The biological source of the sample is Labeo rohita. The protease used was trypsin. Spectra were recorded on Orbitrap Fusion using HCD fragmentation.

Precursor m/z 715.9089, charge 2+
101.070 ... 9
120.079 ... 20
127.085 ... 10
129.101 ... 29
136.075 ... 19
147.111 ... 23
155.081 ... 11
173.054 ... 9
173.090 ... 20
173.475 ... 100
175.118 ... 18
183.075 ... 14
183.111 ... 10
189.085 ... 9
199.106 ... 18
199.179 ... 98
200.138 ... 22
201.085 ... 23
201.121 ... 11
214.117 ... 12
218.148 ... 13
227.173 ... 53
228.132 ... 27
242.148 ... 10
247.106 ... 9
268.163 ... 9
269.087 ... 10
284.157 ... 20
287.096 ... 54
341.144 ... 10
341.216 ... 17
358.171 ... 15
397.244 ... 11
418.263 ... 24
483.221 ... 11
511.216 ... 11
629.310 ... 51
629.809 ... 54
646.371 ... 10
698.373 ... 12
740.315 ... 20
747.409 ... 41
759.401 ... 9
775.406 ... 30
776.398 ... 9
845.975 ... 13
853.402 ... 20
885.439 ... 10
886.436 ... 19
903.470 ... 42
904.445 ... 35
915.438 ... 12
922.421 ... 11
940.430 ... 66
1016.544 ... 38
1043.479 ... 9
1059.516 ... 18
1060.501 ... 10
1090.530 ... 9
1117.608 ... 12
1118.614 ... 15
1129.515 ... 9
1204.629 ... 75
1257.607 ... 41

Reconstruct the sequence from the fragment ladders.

From precursor m/z 715.9089 and charge 2+, the neutral mass comes to 1429.803 Da.

Take water plus a proton (19.018) as the start and read the y series from the C-terminus:
y1 147.111: +128.093 = K
y2 218.148: +71.037 = A
y4 418.263: +200.115 = a gap (could be L/I + S, or T + V, in either order)
y6 646.371: +228.108 = a gap (could be D + L/I, or E + V, or M + P, in either order)
y7 775.406: +129.035 = E
y8 903.470: +128.064 = Q
y9 1016.544: +113.074 = L/I
y10 1117.608: +101.064 = T
y11 1204.629: +87.021 = S
MH+ minus the last y ion: 226.18 = a gap consistent with L/I + L/I

What the steps support is <gap 226.18>STLQE<gap 228.108><gap 200.115>AK; they leave the rest open. Mass does not tell L from I, so L stands for either.

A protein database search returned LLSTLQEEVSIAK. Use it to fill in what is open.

Gap 226.18 -> LL (226.168)
Gap 228.108 -> EV (228.111)
Gap 200.115 -> SI (200.116)
The whole peptide comes to 1429.803 Da, against 1429.803 measured.

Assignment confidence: 0.99
Annotated peaks: 147.111 is y1+ | 218.148 is y2+ | 418.263 is y4+ | 646.371 is y6+ | 775.406 is y7+ | 903.470 is y8+ | 1016.544 is y9+ | 1117.608 is y10+ | 1204.629 is y11+ | 227.173 is b2+ | 129.101 is y1-H2O+ | 200.138 is y2-H2O+ | 201.121 is y2-NH3+ | 886.436 is y8-NH3+ | 397.244 is b4-H2O+ | 199.179 is a2+ | 101.070 is imm Q | 1118.614 is y10+ isotope